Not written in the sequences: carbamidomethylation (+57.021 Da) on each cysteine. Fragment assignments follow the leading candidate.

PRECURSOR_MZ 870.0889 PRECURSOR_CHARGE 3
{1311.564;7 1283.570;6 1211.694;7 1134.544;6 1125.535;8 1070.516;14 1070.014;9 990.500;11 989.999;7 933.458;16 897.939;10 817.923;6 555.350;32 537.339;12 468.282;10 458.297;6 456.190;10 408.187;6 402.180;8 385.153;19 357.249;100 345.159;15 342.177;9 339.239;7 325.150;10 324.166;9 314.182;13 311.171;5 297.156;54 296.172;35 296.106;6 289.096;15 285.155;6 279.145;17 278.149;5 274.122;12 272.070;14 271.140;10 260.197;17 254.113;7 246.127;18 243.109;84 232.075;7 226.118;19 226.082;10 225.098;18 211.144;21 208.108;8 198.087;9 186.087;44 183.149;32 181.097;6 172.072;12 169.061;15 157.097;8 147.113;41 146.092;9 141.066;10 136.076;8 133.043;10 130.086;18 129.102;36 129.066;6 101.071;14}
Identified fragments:
147.11 y_1 +K
260.20 y_2 +L
357.25 y_3 +P
458.30 y_4 +T
555.35 y_5 +P
1211.69 y_11
817.92 y_14++ +YME
897.94 y_15++ +C
933.46 y_16++ +A
990.00 y_17++ +L
1070.01 y_18++ +C
186.09 b_2 +AN
243.11 b_3 +G
342.18 b_4 +V
129.10 y_1-H2O
130.09 y_1-NH3
339.24 y_3-H2O
537.34 y_5-H2O
1125.54 y_19-NH3++
169.06 b_2-NH3
225.10 b_3-H2O
226.08 b_3-NH3
324.17 b_4-H2O
325.15 b_4-NH3
314.18 a_4
129.07 int(AG)
157.10 int(GV)
172.07 int(NG)
183.15 int(IP-CO)
211.14 int(IP)
232.08 int(AC)
246.13 int(CL-CO)
271.14 int(NGV)
274.12 int(CL)
285.16 int(GVQ)
289.10 int(QC)
345.16 int(CLA)
402.18 int(QCL)
101.07 immonium Q
133.04 immonium C(cam)
136.08 immonium Y
990.50 y_17++ iso1
1070.52 y_18++ iso1
Possible sequences:
  ANGVQCLACYMEAGRVCIPTPLK (prob. 0.99)
Modified residues: only the fixed ones | Chemical formula: C110H182N32O33S4 | Calculated mass: 2607.2430 Da | Share of listed intensity explained: 74% | Backbone bonds with an ion: 14 of 22 | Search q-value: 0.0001 | Protein: UPAR/Ly6 domain-containing protein (1810065E05Rik, Q9D8K1) | Residues: 120-142 | Taxon: Mus musculus | Observed mass: 2607.245 Da

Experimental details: The sample originates from Mus musculus. Proteins were proteolysed with trypsin. Method used for fragmentation: HCD.